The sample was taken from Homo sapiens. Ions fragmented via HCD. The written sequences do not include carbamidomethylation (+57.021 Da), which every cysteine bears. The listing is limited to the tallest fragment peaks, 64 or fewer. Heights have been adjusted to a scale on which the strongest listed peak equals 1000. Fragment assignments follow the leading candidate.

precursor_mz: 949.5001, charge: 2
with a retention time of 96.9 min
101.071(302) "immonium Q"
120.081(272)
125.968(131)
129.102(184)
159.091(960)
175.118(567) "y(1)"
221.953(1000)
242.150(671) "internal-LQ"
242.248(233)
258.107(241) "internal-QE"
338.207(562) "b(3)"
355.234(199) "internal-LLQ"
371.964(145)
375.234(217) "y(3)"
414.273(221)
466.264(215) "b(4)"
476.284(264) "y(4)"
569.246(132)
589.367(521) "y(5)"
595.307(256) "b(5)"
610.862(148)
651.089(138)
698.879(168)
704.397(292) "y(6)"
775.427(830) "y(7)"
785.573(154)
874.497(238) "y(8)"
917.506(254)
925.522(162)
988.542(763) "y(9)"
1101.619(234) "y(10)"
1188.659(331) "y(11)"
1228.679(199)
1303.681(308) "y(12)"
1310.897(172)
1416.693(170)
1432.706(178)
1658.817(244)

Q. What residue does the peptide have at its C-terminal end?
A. R, that is, arginine.

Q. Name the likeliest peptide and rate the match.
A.
  [Gln->pyro-Glu]-QLLQEDSLNVADLTSLR (confidence 99%)

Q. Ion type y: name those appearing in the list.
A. y1, y3, y4, y5, y6, y7, y8, y9, y10, y11 and y12.

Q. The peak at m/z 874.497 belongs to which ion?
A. The m/z 874.497 peak is y(8), meaning the last 8 residues (VADLTSLR), charge 1+.

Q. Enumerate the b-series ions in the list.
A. b3, b4 and b5.

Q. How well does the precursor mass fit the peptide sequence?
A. Calculation gives m/z 949.4969, hence an error of +3.4 ppm.